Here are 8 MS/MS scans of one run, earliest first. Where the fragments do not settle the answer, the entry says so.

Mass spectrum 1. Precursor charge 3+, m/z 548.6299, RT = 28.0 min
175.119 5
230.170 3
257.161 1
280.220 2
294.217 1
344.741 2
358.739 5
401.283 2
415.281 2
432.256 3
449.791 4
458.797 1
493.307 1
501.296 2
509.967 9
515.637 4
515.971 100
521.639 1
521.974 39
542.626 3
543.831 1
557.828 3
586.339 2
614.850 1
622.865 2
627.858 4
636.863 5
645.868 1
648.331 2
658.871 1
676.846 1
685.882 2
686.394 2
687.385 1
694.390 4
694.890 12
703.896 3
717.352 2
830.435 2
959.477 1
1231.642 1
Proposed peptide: (tmt)-K(tmt)Q(deam)LS(ph)SEGTVR
Posterior probability: 90%
Other possibilities: none
Molecular formula: C61[13C]8H121N16[15N]2O25P
Monoisotopic mass: 1642.8697 Da
Cleavages seen: 6 of 9
Protein match: E3 ubiquitin-protein ligase makorin-2 (Mkrn2, Q9ERV1)
Protein positions: 362-371
Species: Mus musculus
Marked peaks: 175.12: y1; 230.17: whole tag; 257.16: y2-NH3; 294.22: b1++; 358.74: b2++; 415.28: b3++; 432.26: y4; 449.79: b4-H3PO4++; 493.31: b5-H3PO4++; 515.97: prec-H3PO4+++; 542.63: prec-H2O+++; 557.83: b6-H3PO4++; 586.34: b7-H3PO4++; 636.86: b8-H3PO4++; 648.33: y6; 676.85: b8-H2O++; 686.39: b9-H3PO4++; 717.35: y7-H3PO4; 830.44: y8-H3PO4; 959.48: y9-H3PO4

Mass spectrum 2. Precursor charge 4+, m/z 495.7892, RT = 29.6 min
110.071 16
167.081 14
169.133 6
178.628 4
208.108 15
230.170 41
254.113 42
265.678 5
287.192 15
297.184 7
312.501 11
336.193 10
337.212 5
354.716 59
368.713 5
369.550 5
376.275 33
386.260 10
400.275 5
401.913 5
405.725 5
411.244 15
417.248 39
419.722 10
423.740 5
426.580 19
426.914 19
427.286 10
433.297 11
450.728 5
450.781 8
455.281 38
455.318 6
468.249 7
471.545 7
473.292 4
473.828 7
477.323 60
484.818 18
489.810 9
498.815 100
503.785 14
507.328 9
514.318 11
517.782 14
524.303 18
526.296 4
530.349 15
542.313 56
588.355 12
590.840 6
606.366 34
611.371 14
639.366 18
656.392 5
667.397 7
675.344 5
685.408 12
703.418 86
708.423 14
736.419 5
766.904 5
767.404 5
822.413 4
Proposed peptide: (tmt)-GPASPK(tmt)DS(-h2o)PPETK(tmt)
Posterior probability: 55%
Other possibilities: (tmt)-GPAS(-h2o)PK(tmt)DSPPETK(tmt), probability 15%; (tmt)-GPASPK(tmt)D(-h2o)SPPETK(tmt), probability 15%
Localization is not certain.
Protein match: Myopalladin (Mypn, Q5DTJ9)
Protein positions: 122-134
Species: Mus musculus
Marked peaks (first sequence): 167.08: internal S(-h2o)P; 230.17: whole tag; 287.19: b1; 376.28: y1; 427.29: a3; 455.28: b3; 455.32: internal PK(tmt); 473.29: internal K(tmt)D; 477.32: y2; 489.81: b6-H2O++; 498.82: b6++; 514.32: a4; 524.30: b4-H2O; 542.31: b4; 588.36: y3-H2O; 590.84: b8++; 606.37: y3; 611.37: a5; 639.37: b5; 685.41: y4-H2O; 703.42: y4; 736.42: internal PK(tmt)DS(-h2o)P

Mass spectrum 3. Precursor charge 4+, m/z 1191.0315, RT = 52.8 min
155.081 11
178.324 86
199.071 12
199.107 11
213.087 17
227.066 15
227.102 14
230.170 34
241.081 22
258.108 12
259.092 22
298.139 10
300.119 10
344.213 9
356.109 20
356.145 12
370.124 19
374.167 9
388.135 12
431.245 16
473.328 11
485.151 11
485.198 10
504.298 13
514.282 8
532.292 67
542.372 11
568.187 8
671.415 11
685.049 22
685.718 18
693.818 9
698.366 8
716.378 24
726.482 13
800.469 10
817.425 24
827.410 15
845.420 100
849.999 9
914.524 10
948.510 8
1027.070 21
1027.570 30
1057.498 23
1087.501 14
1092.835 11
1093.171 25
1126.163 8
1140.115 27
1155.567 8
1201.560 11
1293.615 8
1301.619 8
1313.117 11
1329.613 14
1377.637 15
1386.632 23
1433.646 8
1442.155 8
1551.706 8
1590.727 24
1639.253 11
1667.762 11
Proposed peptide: (tmt)-NSTPSEPDSGQGPPAEEEEGEEEAAK(tmt)EEAEAQGVRDHES(ph)L at M+1
Posterior probability: 80%
Other possibilities: (tmt)-NSTPSEPDSGQGPPAEEEEGEEEAAK(tmt)EEAEAQ(deam)GVRDHES(ph)L, probability 5%
A deamidated peptide is hard to tell from a heavier isotope of the unmodified one.
Protein match: Hepatoma-derived growth factor (Hdgf, P51859)
Protein positions: 198-237
Species: Mus musculus
Marked peaks (first sequence): 230.17: whole tag; 298.14: internal PAE; 300.12: internal PDS; 344.21: b1; 370.12: internal EEE-H2O; 374.17: y9+++; 388.14: internal EEE; 431.25: b2; 485.20: internal PDSGQ; 504.30: a3; 514.28: b3-H2O; 532.29: b3; 698.37: b5-H2O; 716.38: b5; 817.43: a6; 827.41: b6-H2O; 845.42: b6; 1057.50: b8; 1201.56: b10; 1293.62: y12-H3PO4; 1301.62: a11; 1329.61: b11; 1386.63: b12; 1551.71: y14-H3PO4

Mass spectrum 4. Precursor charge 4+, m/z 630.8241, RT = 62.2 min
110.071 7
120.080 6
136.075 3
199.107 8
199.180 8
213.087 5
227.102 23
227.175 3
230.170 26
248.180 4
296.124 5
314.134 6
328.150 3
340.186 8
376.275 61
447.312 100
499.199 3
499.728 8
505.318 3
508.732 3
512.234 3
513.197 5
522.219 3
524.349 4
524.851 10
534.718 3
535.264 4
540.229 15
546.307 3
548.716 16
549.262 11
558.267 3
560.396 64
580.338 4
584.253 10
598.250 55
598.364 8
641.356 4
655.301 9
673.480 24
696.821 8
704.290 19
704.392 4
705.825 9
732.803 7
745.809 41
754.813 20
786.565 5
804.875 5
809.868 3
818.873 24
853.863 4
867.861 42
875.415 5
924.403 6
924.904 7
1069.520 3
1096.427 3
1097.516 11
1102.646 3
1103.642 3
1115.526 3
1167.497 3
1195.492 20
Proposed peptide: (tmt)-ERGS(ph)C(mmts)HAVPDTPQ(deam)ILLAK(tmt)
Posterior probability: 90%
Other possibilities: none
Molecular formula: C100[13C]8H181N26[15N]2O34PS2
Monoisotopic mass: 2519.2683 Da
Cleavages seen: 10 of 17
Protein match: Nebulin (Neb, A0A571BF58)
Protein positions: 6383-6400
Species: Mus musculus
Marked peaks: 110.07: immonium H; 199.11: internal TP; 199.18: internal IL-CO; 213.09: internal PD; 227.10: internal PQ(deam); 227.18: internal IL; 230.17: whole tag; 296.12: internal PDT-H2O; 314.13: internal PDT; 328.15: internal TPQ(deam); 340.19: internal PQ(deam)I; 376.28: y1; 447.31: y2; 499.73: b7-H3PO4++; 513.20: b6++; 540.23: internal PDTPQ(deam); 548.72: b7++; 549.26: b8-H3PO4++; 560.40: y3; 598.25: b8++; 641.36: b4-H3PO4; 655.30: b10-H3PO4++; 673.48: y4; 704.29: b10++; 705.83: b11-H3PO4++; 745.81: b11-H2O++; 754.81: b11++; 786.57: y5; 818.87: b13-H3PO4++; 867.86: b13++; 875.42: b14-H3PO4++; 924.40: b14++; 924.90: b14++ isotope; 1096.43: b7; 1097.52: b8-H3PO4; 1167.50: a8; 1195.49: b8

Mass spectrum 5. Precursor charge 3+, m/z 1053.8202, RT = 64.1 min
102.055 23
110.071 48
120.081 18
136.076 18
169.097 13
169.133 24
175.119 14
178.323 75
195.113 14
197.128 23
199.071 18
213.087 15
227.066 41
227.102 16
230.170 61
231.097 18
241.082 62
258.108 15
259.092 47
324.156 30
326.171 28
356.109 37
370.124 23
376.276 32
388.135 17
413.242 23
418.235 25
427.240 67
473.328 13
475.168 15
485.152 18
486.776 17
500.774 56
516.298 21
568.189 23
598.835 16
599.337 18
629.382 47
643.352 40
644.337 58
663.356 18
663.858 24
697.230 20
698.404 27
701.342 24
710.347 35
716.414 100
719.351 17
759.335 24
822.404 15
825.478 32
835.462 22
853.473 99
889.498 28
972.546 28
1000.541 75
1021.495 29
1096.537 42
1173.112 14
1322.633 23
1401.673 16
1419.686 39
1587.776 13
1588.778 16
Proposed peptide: (tmt)-ANTLSHFPVEC(mmts)PAPPEPAQS(ph)SPGVSQ(deam)R
Posterior probability: 55%
Other possibilities: (tmt)-ANTLSHFPVEC(mmts)PAPPEPAQ(deam)S(ph)SPGVSQR, probability 35%
Protein match: TBC1 domain family member 1 (Tbc1d1, Q60949)
Protein positions: 588-614
Species: Mus musculus
Marked peaks (first sequence): 102.06: immonium E; 110.07: immonium H; 120.08: immonium F; 169.10: internal PA; 169.13: internal PV-CO; 175.12: y1; 195.11: internal PP; 197.13: internal PV; 227.10: internal PE; 230.17: whole tag; 324.16: internal PPE; 326.17: internal PVE; 418.24: b6-H2O++; 427.24: b6++; 475.17: internal PVEC(mmts); 500.77: b7++; 516.30: b3; 598.84: b9++; 599.34: b9++ isotope; 629.38: b4; 644.34: y6; 663.36: b10++; 663.86: b10++ isotope; 698.40: b5-H2O; 710.35: y14-H3PO4++; 716.41: b5; 759.34: y14++; 825.48: a6; 835.46: b6-H2O; 853.47: b6; 972.55: a7; 1000.54: b7; 1096.54: y11-H3PO4; 1322.63: y13-H3PO4; 1419.69: y14-H3PO4; 1587.78: y16-H3PO4; 1588.78: y16-H3PO4 isotope

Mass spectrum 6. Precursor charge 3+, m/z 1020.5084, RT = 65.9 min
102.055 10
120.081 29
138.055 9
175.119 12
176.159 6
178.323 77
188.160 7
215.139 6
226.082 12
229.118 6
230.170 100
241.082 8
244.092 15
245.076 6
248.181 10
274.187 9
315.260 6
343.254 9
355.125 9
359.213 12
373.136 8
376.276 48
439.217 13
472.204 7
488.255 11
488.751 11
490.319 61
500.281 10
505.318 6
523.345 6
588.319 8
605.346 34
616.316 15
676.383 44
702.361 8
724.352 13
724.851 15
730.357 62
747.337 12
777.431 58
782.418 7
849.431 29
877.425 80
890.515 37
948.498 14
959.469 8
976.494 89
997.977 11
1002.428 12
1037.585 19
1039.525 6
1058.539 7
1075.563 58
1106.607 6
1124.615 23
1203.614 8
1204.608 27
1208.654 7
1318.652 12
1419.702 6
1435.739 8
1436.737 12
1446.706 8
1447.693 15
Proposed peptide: (tmt)-EEQNFVVQ(deam)NEINNM(ox)SFLTADNK(tmt)
Posterior probability: 85%
Other possibilities: (tmt)-EEQNFVVQN(deam)EINNM(ox)SFLTADNK(tmt), probability 10%
Localization is not certain.
Molecular formula: C126[13C]8H209N31[15N]2O46S
Monoisotopic mass: 3058.4959 Da
Cleavages seen: 18 of 21
Protein match: Ryanodine receptor 1 (Ryr1, E9PZQ0)
Protein positions: 3455-3476
Species: Mus musculus
Marked peaks (first sequence): 102.06: immonium E; 120.08: immonium F; 215.14: internal LT; 229.12: internal VQ(deam); 230.17: whole tag; 244.09: internal Q(deam)N; 355.13: internal Q(deam)NE-H2O; 359.21: b1; 373.14: internal Q(deam)NE; 376.28: y1; 472.20: internal VQ(deam)NE; 488.26: b2; 490.32: y2; 588.32: a3; 605.35: y3; 616.32: b3; 676.38: y4; 702.36: a4; 730.36: b4; 777.43: y5; 849.43: a5; 877.43: b5; 890.52: y6; 948.50: a6; 959.47: b6-NH3; 976.49: b6; 1037.59: y7; 1058.54: b7-NH3; 1075.56: b7; 1106.61: y8-H2O; 1124.62: y8; 1204.61: b8; 1318.65: b9; 1419.70: a10; 1435.74: y11-CH4SO; 1436.74: y11-CH4SO isotope; 1447.69: b10

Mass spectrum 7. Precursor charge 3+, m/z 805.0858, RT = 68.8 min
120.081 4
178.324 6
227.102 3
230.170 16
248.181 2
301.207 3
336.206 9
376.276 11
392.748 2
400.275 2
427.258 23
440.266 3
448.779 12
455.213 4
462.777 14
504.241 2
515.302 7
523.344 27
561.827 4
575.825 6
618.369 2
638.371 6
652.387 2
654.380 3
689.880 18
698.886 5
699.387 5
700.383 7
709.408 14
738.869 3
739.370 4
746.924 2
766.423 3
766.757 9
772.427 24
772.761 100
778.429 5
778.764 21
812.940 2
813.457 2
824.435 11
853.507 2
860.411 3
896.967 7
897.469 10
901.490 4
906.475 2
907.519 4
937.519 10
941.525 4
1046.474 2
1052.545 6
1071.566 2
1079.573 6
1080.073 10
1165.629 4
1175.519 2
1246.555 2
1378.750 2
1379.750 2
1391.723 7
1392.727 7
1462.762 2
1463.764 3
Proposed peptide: (tmt)-AVDRLS(ph)APELDIDAN(deam)FK(tmt)
Posterior probability: 90%
Other possibilities: none
Molecular formula: C98[13C]8H172N23[15N]2O36P
Monoisotopic mass: 2412.2344 Da
Cleavages seen: 15 of 16
Protein match: Titin (Ttn, A2ASS6)
Protein positions: 30137-30153
Species: Mus musculus
Marked peaks: 120.08: immonium F; 227.10: internal PE; 230.17: whole tag; 301.21: b1; 336.21: b4++; 376.28: y1; 392.75: b5++; 400.28: b2; 427.26: b6-H3PO4++; 455.21: internal PELD; 462.78: b7-H3PO4++; 515.30: b3; 523.34: y2; 575.83: b9-H3PO4++; 638.37: y3; 654.38: b4-NH3; 689.88: b11-H3PO4++; 709.41: y4; 738.87: b11++; 739.37: b11++ isotope; 772.43: prec-H3PO4+++; 824.44: y5; 853.51: b6-H3PO4; 896.97: b15-H3PO4++; 897.47: b15-H3PO4++ isotope; 937.52: y6; 1052.55: y7; 1165.63: y8; 1378.75: b11-H3PO4; 1379.75: b11-H3PO4 isotope; 1391.72: y10; 1392.73: y10 isotope; 1462.76: y11; 1463.76: y11 isotope

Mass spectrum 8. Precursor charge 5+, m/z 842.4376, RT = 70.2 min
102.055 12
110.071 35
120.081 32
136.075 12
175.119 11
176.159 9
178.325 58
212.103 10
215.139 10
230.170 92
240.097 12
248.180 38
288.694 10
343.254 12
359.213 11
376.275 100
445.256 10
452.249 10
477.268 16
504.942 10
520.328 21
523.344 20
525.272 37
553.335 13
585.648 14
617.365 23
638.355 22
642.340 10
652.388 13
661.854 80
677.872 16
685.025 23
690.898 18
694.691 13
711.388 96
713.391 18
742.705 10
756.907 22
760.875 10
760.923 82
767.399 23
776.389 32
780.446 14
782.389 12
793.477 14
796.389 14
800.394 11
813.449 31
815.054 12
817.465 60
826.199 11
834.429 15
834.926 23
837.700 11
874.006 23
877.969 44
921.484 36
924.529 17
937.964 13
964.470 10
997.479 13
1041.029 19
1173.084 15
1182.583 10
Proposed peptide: (tmt)-EHGESLDK(tmt)ASIESTSSY(ph)TLLVVGNVNRFDSGK(tmt) at M+1
Posterior probability: 80%
Other possibilities: (tmt)-EHGESLDK(tmt)ASIESTS(ph)SYTLLVVGNVNRFDSGK(tmt) at M+1, probability 5%; (tmt)-EHGESLDK(tmt)ASIESTSS(ph)YTLLVVGNVNRFDSGK(tmt) at M+1, probability 5%
Localization is not certain.
Protein match: Titin (Ttn, A2ASS6)
Protein positions: 23686-23717
Species: Mus musculus
Marked peaks (first sequence): 102.06: immonium E; 110.07: immonium H; 120.08: immonium F; 136.08: immonium Y; 215.14: internal TL; 230.17: whole tag; 359.21: b1; 376.28: y1; 452.25: b8+++; 504.94: b10+++; 520.33: y3; 585.65: b12+++; 661.85: y10++; 677.87: b8++; 711.39: y11++; 713.39: b9++; 756.91: b10++; 760.92: y12++; 813.45: b11++; 817.47: y13++; 874.01: y14++; 877.97: b12++; 921.48: b13++; 924.53: y15++; 997.48: b7

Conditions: Species of origin: Mus musculus. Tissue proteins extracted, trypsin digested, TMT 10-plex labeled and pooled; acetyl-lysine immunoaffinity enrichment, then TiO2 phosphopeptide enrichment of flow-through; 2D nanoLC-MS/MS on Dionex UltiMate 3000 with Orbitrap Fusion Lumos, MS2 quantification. Conditions of this sample: strain: C57BL/6J; material: quadriceps muscle; extract: TiO2 phosphopeptide enrichment (acetyl-lysine flow-through); sex: female; mixed groups: young, aged, aged + Corylin, pooled reference. Enzymatic digestion was performed using trypsin. Instrument for these spectra: Orbitrap Fusion Lumos.